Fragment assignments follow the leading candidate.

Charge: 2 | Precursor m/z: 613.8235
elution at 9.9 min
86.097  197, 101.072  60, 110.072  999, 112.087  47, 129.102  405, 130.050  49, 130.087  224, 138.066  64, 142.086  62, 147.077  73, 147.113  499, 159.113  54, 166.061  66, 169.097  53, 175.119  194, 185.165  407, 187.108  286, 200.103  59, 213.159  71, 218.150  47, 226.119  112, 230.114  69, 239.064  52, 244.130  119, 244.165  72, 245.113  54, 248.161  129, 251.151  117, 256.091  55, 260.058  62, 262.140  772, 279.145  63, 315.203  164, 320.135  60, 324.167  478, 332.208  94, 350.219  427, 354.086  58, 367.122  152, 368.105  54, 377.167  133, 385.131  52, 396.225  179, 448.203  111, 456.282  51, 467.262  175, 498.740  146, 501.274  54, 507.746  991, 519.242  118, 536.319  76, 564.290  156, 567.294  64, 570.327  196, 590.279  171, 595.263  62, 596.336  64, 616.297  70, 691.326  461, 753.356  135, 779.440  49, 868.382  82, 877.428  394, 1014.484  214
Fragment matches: 147.113 is y1 +K, 262.140 is y2 +D, 377.167 is y3 +D, 448.203 is y4 +A, 519.242 is y5 +A, 590.279 is y6 +A, 691.326 is y7 +T, 877.428 is y8 +K[+58.0055], 1014.484 is y9 +H, 507.746 is y9++, 564.290 is y10++ +I, 213.159 is b2 +VI, 350.219 is b3 +H, 536.319 is b4 +K[+58.0055], 779.440 is b7 +TAA, 129.102 is y1-H2O, 130.087 is y1-NH3, 244.130 is y2-H2O, 245.113 is y2-NH3, 498.740 is y9-H2O++, 332.208 is b3-H2O, 185.165 is a2, 251.151 is internal IH, 324.167 is internal HK[+58.0055], 86.097 is immonium L/I, 110.072 is immonium H
Sequence: VIHK[+58.0055]TAAADDK
Confidence: 0.75
Close rivals: something else (0.25)
Neutral mass: 1225.632 Da

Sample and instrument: The study covers Caenorhabditis elegans and Homo sapiens. The protease used was trypsin. The instrument was Q Exactive HF, and the fragmentation method was HCD.